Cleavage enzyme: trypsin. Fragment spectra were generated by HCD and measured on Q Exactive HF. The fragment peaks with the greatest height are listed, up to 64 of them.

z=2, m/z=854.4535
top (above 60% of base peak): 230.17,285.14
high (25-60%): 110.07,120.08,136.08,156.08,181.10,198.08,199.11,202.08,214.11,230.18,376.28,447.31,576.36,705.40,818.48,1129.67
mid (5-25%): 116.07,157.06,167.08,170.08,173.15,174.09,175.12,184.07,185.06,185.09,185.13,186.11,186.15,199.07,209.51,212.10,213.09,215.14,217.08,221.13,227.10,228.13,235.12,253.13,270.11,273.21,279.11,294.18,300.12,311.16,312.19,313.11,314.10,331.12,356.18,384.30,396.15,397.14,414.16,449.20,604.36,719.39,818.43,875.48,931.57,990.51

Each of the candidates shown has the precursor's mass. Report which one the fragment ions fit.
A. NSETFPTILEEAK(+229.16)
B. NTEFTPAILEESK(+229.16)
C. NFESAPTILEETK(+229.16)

A

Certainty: 99%
Identified fragments: 120.08 is imm(F), 174.09 is a2, 184.07 is b2-H2O, 185.06 is b2-NH3, 202.08 is b2, 230.17 is tag ion, 294.18 is internal PTI-H2O, 312.19 is internal PTI, 313.11 is b3-H2O, 314.10 is b3-NH3, 331.12 is b3, 376.28 is y1, 414.16 is b4-H2O, 447.31 is y2, 576.36 is y3, 705.40 is y4, 818.48 is y5, 931.57 is y6, 1129.67 is y8